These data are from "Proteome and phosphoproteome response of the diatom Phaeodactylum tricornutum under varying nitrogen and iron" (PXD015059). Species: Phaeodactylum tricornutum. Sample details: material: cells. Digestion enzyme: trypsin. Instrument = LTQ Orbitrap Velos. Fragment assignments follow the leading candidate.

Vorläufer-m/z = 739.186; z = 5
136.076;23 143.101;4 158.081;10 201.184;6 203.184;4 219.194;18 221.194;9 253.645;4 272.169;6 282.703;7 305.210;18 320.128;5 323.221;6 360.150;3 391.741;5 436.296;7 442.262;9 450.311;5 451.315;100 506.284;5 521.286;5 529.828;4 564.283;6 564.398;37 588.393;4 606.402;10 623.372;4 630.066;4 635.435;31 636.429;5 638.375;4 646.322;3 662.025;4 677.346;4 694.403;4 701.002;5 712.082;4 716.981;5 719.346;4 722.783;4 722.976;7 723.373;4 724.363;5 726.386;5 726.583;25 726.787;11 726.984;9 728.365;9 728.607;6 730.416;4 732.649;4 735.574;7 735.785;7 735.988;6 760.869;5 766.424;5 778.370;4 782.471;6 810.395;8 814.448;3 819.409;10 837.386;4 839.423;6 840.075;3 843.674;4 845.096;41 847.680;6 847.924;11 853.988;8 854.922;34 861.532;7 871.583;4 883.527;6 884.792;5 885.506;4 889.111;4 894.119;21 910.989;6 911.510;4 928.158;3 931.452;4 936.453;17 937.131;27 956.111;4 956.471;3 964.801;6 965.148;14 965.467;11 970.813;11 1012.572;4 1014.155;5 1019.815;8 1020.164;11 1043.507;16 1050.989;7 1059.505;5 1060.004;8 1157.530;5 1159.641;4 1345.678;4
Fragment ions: 451.32 -> y(1), 564.40 -> y(2), 282.70 -> y(2)++, 635.44 -> y(3), 782.47 -> y(4), 391.74 -> y(4)++, 883.53 -> y(5), 442.26 -> y(5)++, 1012.57 -> y(6), 1159.64 -> y(7), 853.99 -> y(9)++, 910.99 -> y(10)++, 662.03 -> y(11)+++, 521.29 -> b(2), 646.32 -> b(9)++, 819.41 -> b(13)++, 854.92 -> b(14)++, 936.45 -> b(15)++, 1050.99 -> b(17)++, 845.10 -> b(18)+++, 894.12 -> b(19)+++, 937.13 -> b(20)+++, 970.81 -> b(21)+++, 1019.82 -> b(22)+++, 1043.51 -> b(23)+++, 810.40 -> b(13)-H2O++, 726.39 -> precursor-CH4SO^5, 735.57 -> precursor-H2O^5, 735.79 -> precursor-NH3^5, 320.13 -> int(TM[Oxidation]A), 136.08 -> imm. Y, 305.21 -> tag ion, 735.99 -> precursor-NH3^5 iso1
Hits:
* [iTRAQ8plex]-TDVSYVNAHGTSTAYNDK[iTRAQ8plex]FETM[Oxidation]ALK[iTRAQ8plex] - 0.99
Calculated monoisotopic mass: 3690.8968 Da
Source protein: Nodulation protein E (KASII, A0A1P8BJW1)
Measured neutral mass: 3690.894 Da
Order not fixed by the main ion series: T1-D2, V3-H9, G10-T13